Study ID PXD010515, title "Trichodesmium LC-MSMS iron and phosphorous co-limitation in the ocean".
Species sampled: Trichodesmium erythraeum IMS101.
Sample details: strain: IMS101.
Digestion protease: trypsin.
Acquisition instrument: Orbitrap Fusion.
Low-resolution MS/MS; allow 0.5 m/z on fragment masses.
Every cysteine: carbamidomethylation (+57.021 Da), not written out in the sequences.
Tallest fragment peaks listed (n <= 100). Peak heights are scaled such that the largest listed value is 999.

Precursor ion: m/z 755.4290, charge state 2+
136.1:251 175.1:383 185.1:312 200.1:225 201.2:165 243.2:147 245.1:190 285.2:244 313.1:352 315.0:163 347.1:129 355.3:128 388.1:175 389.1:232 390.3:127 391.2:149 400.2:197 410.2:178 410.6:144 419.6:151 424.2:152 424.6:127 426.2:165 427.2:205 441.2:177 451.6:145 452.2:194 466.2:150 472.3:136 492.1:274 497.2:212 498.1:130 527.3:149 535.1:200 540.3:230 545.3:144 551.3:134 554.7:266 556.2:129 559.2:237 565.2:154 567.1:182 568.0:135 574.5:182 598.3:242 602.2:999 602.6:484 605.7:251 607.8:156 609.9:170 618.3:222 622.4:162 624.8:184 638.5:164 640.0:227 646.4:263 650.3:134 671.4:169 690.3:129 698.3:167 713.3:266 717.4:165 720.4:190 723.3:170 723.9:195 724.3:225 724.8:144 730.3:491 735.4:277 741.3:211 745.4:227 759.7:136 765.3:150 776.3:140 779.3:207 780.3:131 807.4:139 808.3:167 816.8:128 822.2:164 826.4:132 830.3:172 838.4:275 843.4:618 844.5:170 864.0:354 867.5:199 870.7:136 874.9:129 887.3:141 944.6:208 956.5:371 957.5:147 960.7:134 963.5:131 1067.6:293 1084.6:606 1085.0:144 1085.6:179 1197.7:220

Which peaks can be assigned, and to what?
175.1 is y1 +R; 545.3 is y4 +QQN; 602.2 is y5 +G; 730.3 is y6 +Q; 843.4 is y7 +I; 956.5 is y8 +L; 1084.6 is y9 +Q; 1197.7 is y10 +I; 185.1 is b2 +LA; 313.1 is b3 +Q; 426.2 is b4 +I; 400.2 is y3-NH3; 527.3 is y4-H2O; 713.3 is y6-NH3; 826.4 is y7-NH3; 1067.6 is y9-NH3; 650.3 is b6-NH3; 285.2 is a3; 844.5 is y7 isotope; 957.5 is y8 isotope

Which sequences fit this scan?
LAQIQLIQGQQNR
Probability: 0.99

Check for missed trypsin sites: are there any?
No missed sites.